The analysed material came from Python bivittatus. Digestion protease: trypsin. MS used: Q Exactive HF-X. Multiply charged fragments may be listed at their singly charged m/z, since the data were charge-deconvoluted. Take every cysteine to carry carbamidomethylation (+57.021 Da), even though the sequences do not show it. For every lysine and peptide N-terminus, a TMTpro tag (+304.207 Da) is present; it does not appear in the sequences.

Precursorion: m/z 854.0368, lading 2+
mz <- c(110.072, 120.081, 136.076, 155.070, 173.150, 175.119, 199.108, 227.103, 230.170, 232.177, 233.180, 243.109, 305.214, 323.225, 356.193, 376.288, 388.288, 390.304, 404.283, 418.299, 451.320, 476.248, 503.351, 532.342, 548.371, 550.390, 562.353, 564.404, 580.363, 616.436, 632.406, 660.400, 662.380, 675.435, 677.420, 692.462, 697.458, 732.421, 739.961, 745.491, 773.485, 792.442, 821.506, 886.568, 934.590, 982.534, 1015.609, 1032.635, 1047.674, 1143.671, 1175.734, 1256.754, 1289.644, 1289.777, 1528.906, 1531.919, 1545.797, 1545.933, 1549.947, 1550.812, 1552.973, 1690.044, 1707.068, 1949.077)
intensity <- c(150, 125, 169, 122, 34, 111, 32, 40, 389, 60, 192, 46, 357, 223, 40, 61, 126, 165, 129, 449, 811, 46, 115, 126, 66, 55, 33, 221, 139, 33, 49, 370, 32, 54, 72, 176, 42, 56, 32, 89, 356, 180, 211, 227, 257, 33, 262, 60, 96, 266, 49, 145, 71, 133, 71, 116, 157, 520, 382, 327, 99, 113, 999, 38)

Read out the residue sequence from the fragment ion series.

Precursor (2+) at m/z 854.0368: neutral mass 1706.059 Da.

y ladder, starting at 19.018 for water plus a proton, read from the C-terminus:
y1 451.320: +432.302 = K(+304.21)
y2 564.404: +113.084 = L/I
y3 692.462: +128.058 = Q
y4 821.506: +129.044 = E
y5 934.590: +113.084 = L/I
y6 1047.674: +113.084 = L/I
y7 1175.734: +128.060 = Q
y8 1289.777: +114.043 = N
Interval from the last y ion to the full peptide (MH+): 417.29 = L/I with the terminal +304.21

b series (read from the N-terminus; start 1.007, a proton):
b1 418.299: +417.292 = L/I with the terminal +304.21
b2 532.342: +114.043 = N
b3 660.400: +128.058 = Q
b4 773.485: +113.085 = L/I
b5 886.568: +113.083 = L/I
b6 1015.609: +129.041 = E
b7 1143.671: +128.062 = Q
b8 1256.754: +113.083 = L/I
How far from the last b ion to MH+ minus water? 432.30 = K(+304.21)

INQILEQIK matches; calculated mass 1706.059 Da. The steps do not tell L from I, so the letters chosen there are not shown by the ladders.

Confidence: almost certain, 99%
Marked peaks:
| m/z | ion |
|---|---|
| 451.320 | y1 |
| 564.404 | y2 |
| 692.462 | y3 |
| 821.506 | y4 |
| 934.590 | y5 |
| 1047.674 | y6 |
| 1175.734 | y7 |
| 1289.777 | y8 |
| 418.299 | b1 |
| 532.342 | b2 |
| 660.400 | b3 |
| 773.485 | b4 |
| 886.568 | b5 |
| 1015.609 | b6 |
| 1143.671 | b7 |
| 1256.754 | b8 |
| 675.435 | y3-17 |
| 390.304 | a1 |
| 632.406 | a3 |
| 745.491 | a4 |
| 1707.068 | prec |
| 243.109 | internal NQ |
| 356.193 | internal NQI |
| 305.214 | intact tag |